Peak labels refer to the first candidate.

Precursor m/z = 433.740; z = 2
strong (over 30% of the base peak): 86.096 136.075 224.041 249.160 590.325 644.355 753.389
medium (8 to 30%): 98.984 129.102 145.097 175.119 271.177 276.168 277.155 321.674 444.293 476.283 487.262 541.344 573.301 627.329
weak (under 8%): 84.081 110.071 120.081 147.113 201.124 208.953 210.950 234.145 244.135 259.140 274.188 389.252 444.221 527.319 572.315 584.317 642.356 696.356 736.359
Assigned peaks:
y1: 175.119
y2: 276.168
y3: 389.252
y4: 476.283
y5: 590.325
y6: 753.389
b2: 277.155
y5-H2O: 572.315
y6-NH3: 736.359
b5-H2O: 573.301
a2: 249.160
int SL: 201.124
imm(L/I): 86.096
imm(Y): 136.075
Rank 1: LYNSLTR
How sure: secure, 99%
Modified residues: none
Explained intensity: 52%
Bond coverage: 6 of 6
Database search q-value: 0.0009
Neutral mass: 865.465 Da
Residues the ladder does not order: none

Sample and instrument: Sample details: organism: Saccharomyces cerevisiae. Protease: trypsin. The fragments were produced by HCD.